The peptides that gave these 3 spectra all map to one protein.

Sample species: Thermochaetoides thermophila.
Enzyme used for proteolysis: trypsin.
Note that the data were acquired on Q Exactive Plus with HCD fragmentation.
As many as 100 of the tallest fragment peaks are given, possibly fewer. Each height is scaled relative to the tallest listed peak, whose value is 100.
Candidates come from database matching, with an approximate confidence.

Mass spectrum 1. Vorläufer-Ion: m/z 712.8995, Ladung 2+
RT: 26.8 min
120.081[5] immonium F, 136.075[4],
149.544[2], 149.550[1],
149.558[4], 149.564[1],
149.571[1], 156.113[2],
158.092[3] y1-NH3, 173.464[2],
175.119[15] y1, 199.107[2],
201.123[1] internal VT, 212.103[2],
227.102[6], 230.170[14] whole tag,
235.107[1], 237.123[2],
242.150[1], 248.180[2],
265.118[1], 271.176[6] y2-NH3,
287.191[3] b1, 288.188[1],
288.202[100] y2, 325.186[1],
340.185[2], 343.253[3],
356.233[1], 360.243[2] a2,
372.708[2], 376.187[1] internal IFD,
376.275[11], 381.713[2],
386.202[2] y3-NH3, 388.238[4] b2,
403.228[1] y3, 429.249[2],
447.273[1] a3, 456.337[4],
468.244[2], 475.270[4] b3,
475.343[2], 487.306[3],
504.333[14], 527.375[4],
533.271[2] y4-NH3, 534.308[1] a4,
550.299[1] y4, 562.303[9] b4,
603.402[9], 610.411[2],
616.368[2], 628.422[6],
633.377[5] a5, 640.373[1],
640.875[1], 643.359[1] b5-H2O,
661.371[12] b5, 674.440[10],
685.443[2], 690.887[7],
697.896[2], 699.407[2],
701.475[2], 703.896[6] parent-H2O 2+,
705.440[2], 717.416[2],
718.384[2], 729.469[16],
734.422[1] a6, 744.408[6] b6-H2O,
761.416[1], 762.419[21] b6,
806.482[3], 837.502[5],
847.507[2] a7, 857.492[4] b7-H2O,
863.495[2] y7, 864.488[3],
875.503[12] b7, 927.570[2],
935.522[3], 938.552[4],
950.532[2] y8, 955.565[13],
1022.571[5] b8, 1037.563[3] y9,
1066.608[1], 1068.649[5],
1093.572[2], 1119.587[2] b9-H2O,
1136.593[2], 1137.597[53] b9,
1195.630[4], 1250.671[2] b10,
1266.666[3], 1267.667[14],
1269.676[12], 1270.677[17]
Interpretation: [+229.1629]-GTSSVTIFDLR (99%)
Probable co-eluting peptide: [+229.1629]-LIATTPELQTYAVQK[+229.1629] (3+), giving y1 376.275, b2 456.337, y2 504.333, b3 527.375, y3 603.402, b4 628.422, y4 674.440, b5 729.469, y5 837.502, y6 938.552, b7 955.565, y7 1066.608, b8 1068.649

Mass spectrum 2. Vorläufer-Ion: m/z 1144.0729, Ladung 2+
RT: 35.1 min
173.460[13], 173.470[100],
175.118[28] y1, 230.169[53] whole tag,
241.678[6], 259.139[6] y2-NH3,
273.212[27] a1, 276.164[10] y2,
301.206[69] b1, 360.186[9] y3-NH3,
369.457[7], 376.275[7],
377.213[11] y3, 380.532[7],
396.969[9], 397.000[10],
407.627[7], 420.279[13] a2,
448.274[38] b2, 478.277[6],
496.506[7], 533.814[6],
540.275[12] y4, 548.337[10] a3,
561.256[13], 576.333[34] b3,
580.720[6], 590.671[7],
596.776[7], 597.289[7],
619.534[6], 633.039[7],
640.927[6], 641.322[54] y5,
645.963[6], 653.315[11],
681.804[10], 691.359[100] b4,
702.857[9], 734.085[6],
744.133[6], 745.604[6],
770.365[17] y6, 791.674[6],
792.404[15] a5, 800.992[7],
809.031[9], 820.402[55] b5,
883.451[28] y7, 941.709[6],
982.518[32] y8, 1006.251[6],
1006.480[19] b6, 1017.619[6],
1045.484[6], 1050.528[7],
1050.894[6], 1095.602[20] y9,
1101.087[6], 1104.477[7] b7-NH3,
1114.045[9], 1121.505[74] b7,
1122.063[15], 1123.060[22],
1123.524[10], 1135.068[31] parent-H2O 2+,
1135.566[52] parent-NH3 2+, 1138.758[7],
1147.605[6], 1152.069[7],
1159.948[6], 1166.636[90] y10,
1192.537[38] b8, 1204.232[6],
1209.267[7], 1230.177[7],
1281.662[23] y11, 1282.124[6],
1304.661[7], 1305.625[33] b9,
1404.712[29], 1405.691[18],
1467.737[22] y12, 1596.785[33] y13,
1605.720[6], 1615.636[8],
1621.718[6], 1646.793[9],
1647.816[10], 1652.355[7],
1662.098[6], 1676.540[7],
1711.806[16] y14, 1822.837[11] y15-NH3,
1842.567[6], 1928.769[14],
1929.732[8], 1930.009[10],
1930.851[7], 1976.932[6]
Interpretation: [+229.1629]-AFQDEWDALVLETYTTR (99%)

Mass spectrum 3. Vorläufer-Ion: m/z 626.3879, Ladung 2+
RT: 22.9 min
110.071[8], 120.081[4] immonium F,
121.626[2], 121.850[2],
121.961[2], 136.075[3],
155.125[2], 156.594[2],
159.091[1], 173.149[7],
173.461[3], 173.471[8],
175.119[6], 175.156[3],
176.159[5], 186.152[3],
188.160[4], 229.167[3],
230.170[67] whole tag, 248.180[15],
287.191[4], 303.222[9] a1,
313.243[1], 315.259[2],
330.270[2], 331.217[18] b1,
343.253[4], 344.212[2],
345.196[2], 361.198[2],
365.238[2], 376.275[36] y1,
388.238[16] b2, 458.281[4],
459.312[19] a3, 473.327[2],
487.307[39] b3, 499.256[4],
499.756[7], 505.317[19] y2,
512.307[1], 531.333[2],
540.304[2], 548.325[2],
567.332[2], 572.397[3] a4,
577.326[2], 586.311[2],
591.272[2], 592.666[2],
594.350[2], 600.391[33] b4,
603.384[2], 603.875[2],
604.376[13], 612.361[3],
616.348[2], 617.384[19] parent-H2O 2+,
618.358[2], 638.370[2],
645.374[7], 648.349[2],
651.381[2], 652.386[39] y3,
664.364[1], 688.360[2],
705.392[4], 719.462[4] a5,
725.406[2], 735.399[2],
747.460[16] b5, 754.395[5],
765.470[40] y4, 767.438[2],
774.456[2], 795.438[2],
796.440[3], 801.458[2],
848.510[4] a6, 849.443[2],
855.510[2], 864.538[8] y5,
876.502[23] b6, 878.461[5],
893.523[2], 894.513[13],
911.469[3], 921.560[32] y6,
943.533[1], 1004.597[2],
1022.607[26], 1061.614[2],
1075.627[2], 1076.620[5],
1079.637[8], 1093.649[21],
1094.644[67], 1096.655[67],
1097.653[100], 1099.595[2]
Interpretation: [+229.1629]-TGVLFEK[+229.1629] (99%)

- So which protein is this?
  Pre-mRNA-processing factor 19 (CTHT_0072540, G0SFY0, Chaetomium thermophilum).

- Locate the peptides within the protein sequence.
  TGVLFEK (19-25), AFQDEWDALVLETYTTR (77-93), GTSSVTIFDLR (383-393).

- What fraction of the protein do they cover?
  Covered: 35 of 480 residues = 7%.